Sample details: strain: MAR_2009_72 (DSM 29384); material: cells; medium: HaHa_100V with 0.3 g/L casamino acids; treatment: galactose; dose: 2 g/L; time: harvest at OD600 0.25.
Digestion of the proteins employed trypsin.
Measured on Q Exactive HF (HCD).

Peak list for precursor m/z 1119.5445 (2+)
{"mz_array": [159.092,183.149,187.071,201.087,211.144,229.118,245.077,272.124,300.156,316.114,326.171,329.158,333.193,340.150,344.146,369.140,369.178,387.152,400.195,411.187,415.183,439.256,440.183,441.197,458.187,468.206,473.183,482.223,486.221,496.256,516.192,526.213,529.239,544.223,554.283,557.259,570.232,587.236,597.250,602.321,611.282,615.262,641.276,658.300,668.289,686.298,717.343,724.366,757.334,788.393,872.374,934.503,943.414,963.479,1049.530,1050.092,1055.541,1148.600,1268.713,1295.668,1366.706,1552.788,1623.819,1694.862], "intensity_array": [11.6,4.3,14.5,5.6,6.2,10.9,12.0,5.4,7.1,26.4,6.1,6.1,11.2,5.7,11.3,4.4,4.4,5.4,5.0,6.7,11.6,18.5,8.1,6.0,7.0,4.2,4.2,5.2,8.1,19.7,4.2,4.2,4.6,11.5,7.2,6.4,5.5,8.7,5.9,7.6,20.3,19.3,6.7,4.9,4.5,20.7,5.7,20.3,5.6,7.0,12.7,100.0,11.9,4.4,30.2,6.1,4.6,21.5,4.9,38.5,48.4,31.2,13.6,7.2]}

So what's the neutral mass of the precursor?
2237.074 Da, calculated as (m/z − 1.00728) × 2.

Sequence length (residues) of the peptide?
A total of 19 residues.

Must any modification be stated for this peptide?
No, none.

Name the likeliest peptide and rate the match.
ADEVEAAWAFVDPILDYWK (confident, 99%)

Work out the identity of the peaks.
m/z 159.092: imm. W
m/z 183.149: int. PI-28
m/z 187.071: b2
m/z 201.087: int. EA
m/z 211.144: int. PI
m/z 229.118: int. EV
m/z 245.077: int. DE
m/z 272.124: int. EAA
m/z 300.156: int. VEA
m/z 316.114: b3
m/z 326.171: int. DPI
m/z 333.193: y2
m/z 344.146: int. DEV
m/z 400.195: int. AAWA
m/z 415.183: b4
m/z 439.256: int. DPIL
m/z 496.256: y3
m/z 526.213: b5-18
m/z 544.223: b5
m/z 597.250: b6-18
m/z 602.321: int. PILDY
m/z 611.282: y4
m/z 615.262: b6
m/z 658.300: a7
m/z 668.289: b7-18
m/z 686.298: b7
m/z 724.366: y5
m/z 788.393: int. PILDYW
m/z 872.374: b8
m/z 934.503: y7
m/z 943.414: b9
m/z 1049.530: y8
m/z 1148.600: y9
m/z 1295.668: y10
m/z 1366.706: y11
m/z 1552.788: y12
m/z 1623.819: y13
m/z 1694.862: y14

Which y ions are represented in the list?
y2, y3, y4, y5, y7, y8, y9, y10, y11, y12, y13 and y14.

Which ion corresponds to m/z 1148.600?
m/z 1148.600 is labelled y9, which refers to the last 9 residues (VDPILDYWK), charge 1+.

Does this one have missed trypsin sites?
No.

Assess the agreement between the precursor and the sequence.
Referenced to the computed m/z of 1119.5413, the error is +2.8 ppm.